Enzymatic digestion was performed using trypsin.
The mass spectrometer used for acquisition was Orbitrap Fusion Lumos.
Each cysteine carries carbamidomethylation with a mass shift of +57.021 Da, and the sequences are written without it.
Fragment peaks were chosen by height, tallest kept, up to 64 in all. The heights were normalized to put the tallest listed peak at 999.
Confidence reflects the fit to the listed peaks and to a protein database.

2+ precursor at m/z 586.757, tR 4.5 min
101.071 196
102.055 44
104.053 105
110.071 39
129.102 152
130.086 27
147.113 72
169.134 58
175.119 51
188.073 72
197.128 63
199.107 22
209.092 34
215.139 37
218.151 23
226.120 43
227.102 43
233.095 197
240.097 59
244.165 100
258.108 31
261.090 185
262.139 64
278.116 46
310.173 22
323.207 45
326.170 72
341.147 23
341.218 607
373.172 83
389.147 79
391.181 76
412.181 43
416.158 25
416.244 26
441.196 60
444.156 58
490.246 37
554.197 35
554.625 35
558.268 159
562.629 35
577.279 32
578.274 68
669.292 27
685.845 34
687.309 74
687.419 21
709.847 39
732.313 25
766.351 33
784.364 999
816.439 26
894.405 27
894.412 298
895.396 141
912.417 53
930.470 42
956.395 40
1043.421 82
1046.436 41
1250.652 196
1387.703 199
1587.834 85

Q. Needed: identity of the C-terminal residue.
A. Lysine, K.

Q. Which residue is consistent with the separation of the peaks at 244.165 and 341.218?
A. Gap of 97.053 observed, consistent with residue mass 97.053 for proline (P).

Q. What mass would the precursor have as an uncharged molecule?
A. Neutral mass: 1171.499 Da; formula: (m/z − 1.00728) × 2.

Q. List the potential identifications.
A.
1) MEQPEGCPPK - 99%

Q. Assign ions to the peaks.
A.
784.364	y7
341.218	y3
894.412	y8-H2O
233.095	a2
101.071	imm. Q
261.090	b2
558.268	y5
129.102	y1-H2O
895.396	y8-NH3
104.053	imm. M
244.165	y2
389.147	b3
687.309	y6
147.113	y1
240.097	internal-EQ-H2O
444.156	internal-PEGC
912.417	y8
323.207	y3-H2O
102.055	imm. E
412.181	internal-QPEG
227.102	internal-PE
226.120	internal-QP
209.092	internal-PE-H2O
766.351	y7-H2O
258.108	internal-EQ
130.086	y1-NH3
199.107	internal-PE-CO

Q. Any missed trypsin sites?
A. None present.

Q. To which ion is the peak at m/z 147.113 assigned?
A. The ion observed at m/z 147.113 is y1. It represents the last residue (K), charge 1+.